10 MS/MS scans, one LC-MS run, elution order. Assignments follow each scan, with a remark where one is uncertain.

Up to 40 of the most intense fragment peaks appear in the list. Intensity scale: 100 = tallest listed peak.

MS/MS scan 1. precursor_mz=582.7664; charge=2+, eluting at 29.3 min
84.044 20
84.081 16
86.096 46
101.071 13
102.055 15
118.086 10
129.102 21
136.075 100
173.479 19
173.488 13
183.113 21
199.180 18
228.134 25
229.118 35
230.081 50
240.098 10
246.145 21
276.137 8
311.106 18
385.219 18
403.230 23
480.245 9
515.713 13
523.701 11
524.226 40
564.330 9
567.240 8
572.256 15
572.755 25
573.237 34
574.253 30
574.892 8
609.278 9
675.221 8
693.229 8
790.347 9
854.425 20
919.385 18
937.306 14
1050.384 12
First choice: YM[Oxidation]KSTYEQV, confident
Modified residues: oxidation on M2
Protein's organism: Homo sapiens
Annotated peaks: 84.04 (Imm-E-H2O), 84.08 (Imm-K-NH3), 101.07 (Imm-Q), 102.06 (Imm-E), 118.09 (y(1)), 136.08 (Imm-Y), 228.13 (y(2)-H2O), 229.12 (y(2)-NH3), 246.15 (y(2)), 311.11 (b(2)), 480.25 (internal KSTY), 515.71 (b(8)-NH3^2), 524.23 (b(8)^2), 574.25 (precursor-NH3^2), 790.35 (b(6)), 854.43 (y(7)), 919.39 (b(7))

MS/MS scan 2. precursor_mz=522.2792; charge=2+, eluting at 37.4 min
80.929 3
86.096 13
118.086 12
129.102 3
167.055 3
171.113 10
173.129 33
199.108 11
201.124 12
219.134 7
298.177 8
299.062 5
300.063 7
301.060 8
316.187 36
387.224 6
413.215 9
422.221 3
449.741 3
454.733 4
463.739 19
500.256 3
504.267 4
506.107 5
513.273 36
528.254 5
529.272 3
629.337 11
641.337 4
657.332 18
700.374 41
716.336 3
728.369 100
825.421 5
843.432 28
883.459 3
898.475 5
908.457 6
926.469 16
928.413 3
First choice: SLGDRGAAPTV, confident
Modified residues: none
Protein's organism: Homo sapiens
Annotated peaks: 86.10 (Imm-L/I), 118.09 (y(1)), 171.11 (internal LG), 173.13 (a(2)), 199.11 (internal PT), 201.12 (b(2)), 219.13 (y(2)), 298.18 (y(3)-H2O), 316.19 (y(3)), 387.22 (y(4)), 413.22 (b(9)^2), 422.22 (y(9)^2), 454.73 (b(10)-H2O^2), 463.74 (b(10)^2), 513.27 (precursor-H2O^2), 529.27 (b(5)), 629.34 (a(7)), 657.33 (b(7)), 700.37 (a(8)), 728.37 (b(8)), 825.42 (b(9)), 843.43 (y(9)), 898.48 (a(10)), 908.46 (b(10)-H2O), 926.47 (b(10))

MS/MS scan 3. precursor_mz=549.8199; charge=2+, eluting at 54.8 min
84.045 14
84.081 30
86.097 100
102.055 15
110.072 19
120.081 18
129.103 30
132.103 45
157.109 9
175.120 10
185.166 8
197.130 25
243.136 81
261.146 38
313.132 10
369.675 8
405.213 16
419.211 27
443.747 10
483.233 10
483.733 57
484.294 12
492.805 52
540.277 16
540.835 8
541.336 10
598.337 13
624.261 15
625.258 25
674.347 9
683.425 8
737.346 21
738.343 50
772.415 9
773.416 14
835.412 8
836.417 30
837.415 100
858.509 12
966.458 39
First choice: LVHDLFQKV, tentative
Annotated peaks: 84.05 (Imm-Q-NH3), 84.08 (Imm-K-NH3), 86.10 (Imm-L/I), 110.07 (Imm-H), 120.08 (Imm-F), 185.17 (a(2)), 443.75 (y(7)^2), 836.42 (b(7)-NH3)

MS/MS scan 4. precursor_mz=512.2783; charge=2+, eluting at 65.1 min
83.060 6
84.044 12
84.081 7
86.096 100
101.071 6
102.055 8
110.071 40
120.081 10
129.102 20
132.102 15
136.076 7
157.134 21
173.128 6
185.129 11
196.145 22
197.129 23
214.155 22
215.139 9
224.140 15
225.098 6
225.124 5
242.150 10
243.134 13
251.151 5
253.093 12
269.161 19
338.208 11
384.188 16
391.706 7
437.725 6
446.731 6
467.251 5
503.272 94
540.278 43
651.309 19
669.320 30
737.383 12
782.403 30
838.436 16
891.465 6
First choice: QLLEGVDHL, confident
Modified residues: none
Protein's organism: Homo sapiens
Annotated peaks: 84.04 (Imm-E-H2O), 86.10 (Imm-L/I), 101.07 (a(1)), 102.06 (Imm-E), 110.07 (Imm-H), 132.10 (y(1)), 214.16 (a(2)), 215.14 (internal LE-CO), 224.14 (b(2)-H2O), 225.10 (internal DH-CO), 225.12 (b(2)-NH3), 242.15 (b(2)), 243.13 (internal LE), 251.15 (y(2)-H2O), 253.09 (internal DH), 269.16 (y(2)), 338.21 (b(3)-NH3), 384.19 (y(3)), 391.71 (y(7)^2), 437.73 (b(8)-H2O^2), 446.73 (b(8)^2), 467.25 (b(4)-NH3), 503.27 (precursor-H2O^2), 540.28 (y(5)), 651.31 (y(6)-H2O), 669.32 (y(6)), 737.38 (b(7)-H2O), 782.40 (y(7))

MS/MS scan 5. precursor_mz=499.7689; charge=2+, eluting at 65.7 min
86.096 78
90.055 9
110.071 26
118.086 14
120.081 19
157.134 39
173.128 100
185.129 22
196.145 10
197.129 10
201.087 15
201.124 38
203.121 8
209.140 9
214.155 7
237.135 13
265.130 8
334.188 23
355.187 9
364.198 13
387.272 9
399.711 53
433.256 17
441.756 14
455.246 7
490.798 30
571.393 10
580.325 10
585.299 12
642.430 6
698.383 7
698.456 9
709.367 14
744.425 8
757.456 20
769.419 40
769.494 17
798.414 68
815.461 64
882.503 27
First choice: SLPVHVFEA, leaning
Annotated peaks: 86.10 (Imm-L/I), 90.06 (y(1)), 110.07 (Imm-H), 120.08 (Imm-F), 173.13 (a(2)), 197.13 (internal PV), 201.09 (y(2)-H2O), 201.12 (b(2)), 209.14 (internal VH-CO), 237.14 (internal VH), 334.19 (internal PVH), 399.71 (y(7)^2), 433.26 (internal PVHV), 455.25 (b(8)^2), 580.33 (internal PVHVF), 709.37 (internal PVHVFE), 798.41 (y(7))
Likely co-fragmented peptide: ALAERLDIV (2+, m/z 500.30): 118.09 (y(1)), 185.13 (b(2)), 744.43 (y(6)), 769.42 (b(7)), 815.46 (y(7)), 882.50 (b(8))

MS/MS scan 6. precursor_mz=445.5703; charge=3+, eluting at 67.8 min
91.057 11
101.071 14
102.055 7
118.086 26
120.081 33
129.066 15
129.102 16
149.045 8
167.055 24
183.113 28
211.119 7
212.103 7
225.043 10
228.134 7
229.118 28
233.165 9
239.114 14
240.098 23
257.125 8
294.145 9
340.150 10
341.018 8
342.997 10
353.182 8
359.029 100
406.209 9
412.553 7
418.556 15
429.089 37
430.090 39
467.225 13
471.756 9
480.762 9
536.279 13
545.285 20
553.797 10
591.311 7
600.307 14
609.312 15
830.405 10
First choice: QQLDSKFLEQV, fairly confident
Modified residues: none
Protein's organism: Homo sapiens
Annotated peaks: 101.07 (a(1)), 102.06 (Imm-E), 118.09 (y(1)), 120.08 (Imm-F), 228.13 (y(2)-H2O), 229.12 (y(2)-NH3), 239.11 (b(2)-H2O), 240.10 (b(2)-NH3), 257.13 (b(2)), 353.18 (b(3)-NH3), 467.23 (b(4)-H2O), 471.76 (b(8)-H2O^2), 480.76 (b(8)^2), 536.28 (b(9)-H2O^2), 545.29 (b(9)^2), 600.31 (b(10)-H2O^2), 609.31 (b(10)^2), 830.41 (b(7)-NH3)

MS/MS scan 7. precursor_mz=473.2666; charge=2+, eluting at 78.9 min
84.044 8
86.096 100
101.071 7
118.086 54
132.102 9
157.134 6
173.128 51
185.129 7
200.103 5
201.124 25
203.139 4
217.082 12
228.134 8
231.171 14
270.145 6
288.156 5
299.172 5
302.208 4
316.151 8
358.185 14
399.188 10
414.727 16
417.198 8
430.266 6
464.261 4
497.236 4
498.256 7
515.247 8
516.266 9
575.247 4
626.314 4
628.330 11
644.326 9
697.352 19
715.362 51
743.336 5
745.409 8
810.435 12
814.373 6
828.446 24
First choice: SLSEVQALV, confident
Modified residues: none
Protein's organism: Homo sapiens
Annotated peaks: 84.04 (Imm-E-H2O), 86.10 (Imm-L/I), 101.07 (Imm-Q), 118.09 (y(1)), 157.13 (internal AL-CO), 173.13 (a(2)), 185.13 (internal AL), 200.10 (internal QA), 201.12 (b(2)), 217.08 (internal SE), 228.13 (internal VQ), 231.17 (y(2)), 270.15 (b(3)-H2O), 288.16 (b(3)), 299.17 (internal VQA), 302.21 (y(3)), 316.15 (internal SEV), 399.19 (b(4)-H2O), 417.20 (b(4)), 430.27 (y(4)), 464.26 (precursor-H2O^2), 498.26 (b(5)-H2O), 516.27 (b(5)), 626.31 (b(6)-H2O), 644.33 (b(6)), 697.35 (b(7)-H2O), 715.36 (b(7)), 745.41 (y(7)), 810.44 (b(8)-H2O), 828.45 (b(8))

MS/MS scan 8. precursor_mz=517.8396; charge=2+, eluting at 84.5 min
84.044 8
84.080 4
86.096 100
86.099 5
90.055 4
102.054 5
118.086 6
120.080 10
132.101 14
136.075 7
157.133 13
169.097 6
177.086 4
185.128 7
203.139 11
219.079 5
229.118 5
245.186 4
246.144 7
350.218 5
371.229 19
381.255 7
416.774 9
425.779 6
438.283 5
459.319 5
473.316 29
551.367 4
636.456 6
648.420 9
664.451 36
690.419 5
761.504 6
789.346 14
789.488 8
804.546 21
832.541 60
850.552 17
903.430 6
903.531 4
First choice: ALPRLLPALA, confident
Modified residues: none
Protein's organism: Homo sapiens
Annotated peaks: 86.10 (Imm-L/I), 90.06 (y(1)), 157.13 (a(2)), 169.10 (internal PA), 185.13 (b(2)), 203.14 (y(2)), 371.23 (y(4)), 381.26 (b(7)^2), 416.77 (b(8)^2), 425.78 (y(8)^2), 438.28 (b(4)), 473.32 (b(9)^2), 551.37 (b(5)), 636.46 (a(6)), 648.42 (internal PRLLPA), 664.45 (b(6)), 761.50 (b(7)), 804.55 (a(8)), 832.54 (b(8)), 850.55 (y(8))

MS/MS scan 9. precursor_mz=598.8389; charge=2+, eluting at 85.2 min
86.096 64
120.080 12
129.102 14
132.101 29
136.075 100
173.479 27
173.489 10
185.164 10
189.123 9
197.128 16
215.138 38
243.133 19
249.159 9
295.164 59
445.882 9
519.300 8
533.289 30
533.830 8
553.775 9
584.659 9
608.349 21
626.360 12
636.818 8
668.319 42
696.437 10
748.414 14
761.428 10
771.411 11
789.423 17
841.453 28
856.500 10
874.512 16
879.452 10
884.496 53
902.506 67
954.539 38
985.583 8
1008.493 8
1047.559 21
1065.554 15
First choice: ELLNRYLYL, confident
Modified residues: none
Protein's organism: Homo sapiens
Annotated peaks: 86.10 (Imm-L/I), 132.10 (y(1)), 136.08 (Imm-Y), 215.14 (a(2)), 243.13 (b(2)), 295.16 (y(2)), 533.29 (b(8)^2), 608.35 (b(5)-H2O), 626.36 (b(5)), 761.43 (a(6)), 771.41 (b(6)-H2O), 789.42 (b(6)), 841.45 (y(6)), 874.51 (a(7)), 884.50 (b(7)-H2O), 902.51 (b(7)), 954.54 (y(7)), 1047.56 (b(8)-H2O)

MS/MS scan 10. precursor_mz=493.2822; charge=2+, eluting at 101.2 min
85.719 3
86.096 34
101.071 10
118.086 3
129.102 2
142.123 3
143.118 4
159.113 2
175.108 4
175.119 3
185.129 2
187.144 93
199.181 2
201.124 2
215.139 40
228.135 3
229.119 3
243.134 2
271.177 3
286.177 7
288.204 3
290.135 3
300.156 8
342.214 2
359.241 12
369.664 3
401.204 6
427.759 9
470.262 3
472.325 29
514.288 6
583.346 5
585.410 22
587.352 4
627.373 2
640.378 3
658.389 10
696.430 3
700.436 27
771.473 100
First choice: ELINIIDGV, fairly confident
Modified residues: none
Protein's organism: Homo sapiens
Annotated peaks: 86.10 (Imm-L/I), 118.09 (y(1)), 175.11 (y(2)), 215.14 (a(2)), 243.13 (b(2)), 290.14 (y(3)), 470.26 (b(4)), 583.35 (b(5)), 696.43 (b(6))

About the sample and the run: Material from Homo sapiens was analysed. The sample: run type: fraction series; strain: SK-N-MC expressing HLA-A*02:01; material: cells; health: Ewing sarcoma; treatment: interferon gamma; dose: 100 IU/mL; time: 24 h; extract: HLA class I peptides (bb7.2 immunoprecipitation); fraction: 2. The experiment did not involve protease digestion of the sample. Spectra from Orbitrap Fusion, fragmentation method HCD.